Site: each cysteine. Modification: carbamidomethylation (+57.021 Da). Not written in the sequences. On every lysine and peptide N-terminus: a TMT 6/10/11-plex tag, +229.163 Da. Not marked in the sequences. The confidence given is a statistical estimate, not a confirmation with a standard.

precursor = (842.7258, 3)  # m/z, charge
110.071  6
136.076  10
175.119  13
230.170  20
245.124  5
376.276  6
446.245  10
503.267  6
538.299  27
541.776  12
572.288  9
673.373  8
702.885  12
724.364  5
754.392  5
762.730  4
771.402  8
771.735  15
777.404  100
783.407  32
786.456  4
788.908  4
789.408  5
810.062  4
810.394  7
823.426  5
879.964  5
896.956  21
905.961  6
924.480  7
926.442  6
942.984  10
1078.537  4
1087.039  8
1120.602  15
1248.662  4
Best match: TDGS(ph)IS(ph)GDRQPVTVADYISR
Reliability: 0.99
Alternative assignments: nothing close
Mods: phosphorylation on S4 and phosphorylation on S6; Chemical formula: C97[13C]4H167N28[15N]O42P2; Calculated monoisotopic mass: 2525.1403 Da; Bond coverage: 11 of 19; Residues whose order the peaks leave open: T1-D2, S4-S6, G7-D8, P11-V12, A15-D16, Y17-S19
Assigned peaks: 136.08 = Imm-Y; 175.12 = y1; 230.17 = tag ion; 245.12 = y2-NH3; 446.25 = b2; 503.27 = b3; 538.30 = y4; 572.29 = b4-H3PO4; 702.89 = y12++; 724.36 = y6; 788.91 = y14++; 789.41 = y14++ isotope; 810.06 = prec-H3PO4+++; 810.39 = prec-H3PO4+++ isotope; 823.43 = y7; 879.96 = y16-H3PO4++; 924.48 = y8; 1120.60 = y10; 1248.66 = y11

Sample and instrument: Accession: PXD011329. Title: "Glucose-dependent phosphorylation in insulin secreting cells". In terms of species, the sample is from Rattus norvegicus. The sample: strain: INS-1E; material: cell lysate; medium: Krebs-Ringer bicarbonate HEPES buffer; extract: TiO2 phosphopeptide-enriched; multiplexed conditions: high glucose 16.7 mM and low glucose 2.5 mM at 5, 30 and 60 min. The digestion used trypsin. The instrument in this experiment was LTQ Orbitrap Elite.